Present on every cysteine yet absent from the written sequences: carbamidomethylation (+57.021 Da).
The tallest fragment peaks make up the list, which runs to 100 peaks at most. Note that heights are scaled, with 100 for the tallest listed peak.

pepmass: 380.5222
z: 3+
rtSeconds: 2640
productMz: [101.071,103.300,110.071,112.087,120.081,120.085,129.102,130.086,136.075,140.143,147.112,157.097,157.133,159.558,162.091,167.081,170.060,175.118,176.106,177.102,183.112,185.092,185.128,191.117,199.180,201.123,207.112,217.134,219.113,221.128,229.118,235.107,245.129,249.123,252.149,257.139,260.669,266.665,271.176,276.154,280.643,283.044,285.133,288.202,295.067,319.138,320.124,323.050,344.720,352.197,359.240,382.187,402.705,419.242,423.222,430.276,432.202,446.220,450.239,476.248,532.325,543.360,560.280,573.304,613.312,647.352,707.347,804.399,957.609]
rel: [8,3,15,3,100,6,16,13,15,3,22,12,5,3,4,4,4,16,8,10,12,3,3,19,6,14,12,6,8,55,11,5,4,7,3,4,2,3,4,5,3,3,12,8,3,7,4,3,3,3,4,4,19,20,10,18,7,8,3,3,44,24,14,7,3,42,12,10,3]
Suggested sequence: TFSPFHFEK
Confidence: firm, 99%
Modifications: none
Elemental formula: C56H74N12O14
Calculated mass: 1138.5447 Da
Error: +0.0 ppm
Backbone bonds with an ion: 7 of 8
Source protein: Ectonucleoside triphosphate diphosphohydrolase 1-like (LOC116307083, A0A6P8J528)
Position in protein: 150-158
Observed mass: 1138.545 Da
Peak annotations:
- 110.071: Imm-H
- 120.081: Imm-F
- 129.102: y1-18
- 130.086: y1-17
- 147.112: y1
- 221.128: a2
- 249.123: b2
- 276.154: y2
- 280.643: y4^2+
- 382.187: int(PFH)
- 402.705: y6^2+
- 423.222: y3
- 432.202: int(FHF)
- 446.220: y7^2+
- 560.280: y4
- 707.347: y5
- 804.399: y6

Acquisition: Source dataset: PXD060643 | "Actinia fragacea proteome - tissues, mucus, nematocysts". Source organism: Actinia fragacea. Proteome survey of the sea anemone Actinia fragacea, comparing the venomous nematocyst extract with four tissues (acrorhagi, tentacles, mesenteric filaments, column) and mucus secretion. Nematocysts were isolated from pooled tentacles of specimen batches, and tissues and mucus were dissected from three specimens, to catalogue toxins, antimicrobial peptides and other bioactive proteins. Recorded for this sample: material: nematocysts; extract: SDT buffer protein extract, trypsin digest. Digestion was done with trypsin. The spectra were recorded on Q Exactive HF.